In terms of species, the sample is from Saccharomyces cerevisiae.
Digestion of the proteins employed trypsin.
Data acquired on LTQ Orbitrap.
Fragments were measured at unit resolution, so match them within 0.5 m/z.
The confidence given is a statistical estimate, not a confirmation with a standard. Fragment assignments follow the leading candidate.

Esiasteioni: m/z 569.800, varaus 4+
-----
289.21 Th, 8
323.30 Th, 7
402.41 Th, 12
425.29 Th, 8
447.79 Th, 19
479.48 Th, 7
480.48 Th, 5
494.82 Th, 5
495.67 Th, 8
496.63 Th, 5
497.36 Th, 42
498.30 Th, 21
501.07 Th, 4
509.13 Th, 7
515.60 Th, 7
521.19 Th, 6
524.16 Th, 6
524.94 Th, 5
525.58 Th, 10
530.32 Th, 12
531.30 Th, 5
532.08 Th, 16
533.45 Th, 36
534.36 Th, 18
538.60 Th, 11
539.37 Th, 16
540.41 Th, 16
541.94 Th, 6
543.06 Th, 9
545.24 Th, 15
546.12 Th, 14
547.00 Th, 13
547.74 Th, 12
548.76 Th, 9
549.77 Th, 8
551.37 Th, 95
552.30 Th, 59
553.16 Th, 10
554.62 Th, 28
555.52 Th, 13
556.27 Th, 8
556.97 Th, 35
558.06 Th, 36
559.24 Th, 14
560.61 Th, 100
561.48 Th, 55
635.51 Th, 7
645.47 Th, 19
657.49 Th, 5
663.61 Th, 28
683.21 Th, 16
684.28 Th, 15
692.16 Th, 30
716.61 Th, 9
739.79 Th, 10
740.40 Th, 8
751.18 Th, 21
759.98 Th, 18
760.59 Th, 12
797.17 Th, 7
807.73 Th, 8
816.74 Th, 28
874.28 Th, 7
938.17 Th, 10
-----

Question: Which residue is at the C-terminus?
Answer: Arginine (R).

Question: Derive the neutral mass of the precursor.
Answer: In daltons, 2275.171, from (m/z − 1.00728) × 4.

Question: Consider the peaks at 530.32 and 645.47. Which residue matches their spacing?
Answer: The peaks are 115.15 apart, matching aspartate (D) with residue mass 115.03.

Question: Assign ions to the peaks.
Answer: 289.21 is y2 | 323.30 is y5^2 | 402.41 is y3 | 447.79 is b8^2 | 530.32 is y4 | 531.30 is y4 M+1 | 635.51 is y11^2 | 645.47 is y5 | 692.16 is y12^2 | 716.61 is b13^2 | 759.98 is b14^2 | 797.17 is y14^2 | 816.74 is b15^2 | 874.28 is b16^2 | 938.17 is b17^2

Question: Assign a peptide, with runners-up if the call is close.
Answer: NRPSDNPLITHVSSIDQLNR [secure, 99%]

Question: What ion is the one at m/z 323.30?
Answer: The ion y5^2 accounts for m/z 323.30: the last 5 residues (DQLNR), charge 2+.

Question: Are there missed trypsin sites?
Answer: Zero missed sites.

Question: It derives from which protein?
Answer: Threonylcarbamoyl-AMP synthase (SUA5, P32579), residues 94 to 113.

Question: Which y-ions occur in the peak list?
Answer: y2, y3, y4, y5, y11, y12 and y14.